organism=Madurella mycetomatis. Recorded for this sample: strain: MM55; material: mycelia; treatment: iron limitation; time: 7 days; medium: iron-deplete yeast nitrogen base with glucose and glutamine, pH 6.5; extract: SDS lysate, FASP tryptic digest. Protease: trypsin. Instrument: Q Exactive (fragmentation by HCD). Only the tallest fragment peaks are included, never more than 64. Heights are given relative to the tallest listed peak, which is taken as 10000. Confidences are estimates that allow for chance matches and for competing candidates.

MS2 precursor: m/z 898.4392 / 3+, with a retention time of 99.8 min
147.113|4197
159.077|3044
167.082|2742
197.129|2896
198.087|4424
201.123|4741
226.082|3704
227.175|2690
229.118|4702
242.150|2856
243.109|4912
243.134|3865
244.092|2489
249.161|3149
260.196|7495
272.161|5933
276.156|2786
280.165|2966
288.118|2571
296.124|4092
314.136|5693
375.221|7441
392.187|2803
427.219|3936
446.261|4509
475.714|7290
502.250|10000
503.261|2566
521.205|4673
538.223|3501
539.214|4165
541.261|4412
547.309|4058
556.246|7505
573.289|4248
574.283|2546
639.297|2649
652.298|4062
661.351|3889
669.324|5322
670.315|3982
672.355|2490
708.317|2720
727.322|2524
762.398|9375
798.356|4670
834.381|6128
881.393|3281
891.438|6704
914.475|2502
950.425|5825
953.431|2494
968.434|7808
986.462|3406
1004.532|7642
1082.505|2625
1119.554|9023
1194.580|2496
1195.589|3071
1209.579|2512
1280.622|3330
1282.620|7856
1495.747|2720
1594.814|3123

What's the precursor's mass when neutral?
First m/z − 1.00728, then × 3: 2692.296 Da.

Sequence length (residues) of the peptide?
25 residues.

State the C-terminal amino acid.
Lysine, written K.

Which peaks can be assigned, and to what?
147.113  y1 +K
260.196  y2 +L
375.221  y3 +D
446.261  y4 +A
547.309  y5 +T
661.351  y6 +N
762.398  y7 +T
891.438  y8 +E
1004.532  y9 +L
1119.554  y10 +D
1282.620  y11 +Y
1594.814  y15
243.109  b2 +QN
556.246  b5 +PSE
669.324  b6 +L
798.356  b7 +E
986.462  b9 +TS
226.082  b2-NH3
538.223  b5-H2O
539.214  b5-NH3
652.298  b6-NH3
881.393  b8-H2O
968.434  b9-H2O
1082.505  b10-NH3
1209.579  b12-H2O
1280.622  b13-H2O
201.123  int. SI
229.118  int. DL
242.150  int. IAG
243.134  int. EL
272.161  int. SIA
288.118  int. TAD
296.124  int. PSE-H2O
314.136  int. PSE
427.219  int. PSEL

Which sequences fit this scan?
QNPSELETSIAGALYDLETNTADLK
Reliability: 0.99

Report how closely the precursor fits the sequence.
From the calculated m/z, 898.4433, an error of -4.5 ppm follows.

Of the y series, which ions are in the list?
y1, y2, y3, y4, y5, y6, y7, y8, y9, y10, y11 and y15.

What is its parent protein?
40S ribosomal protein S7 (MMYC01_201837, A0A175WDV5), residues 17 to 41.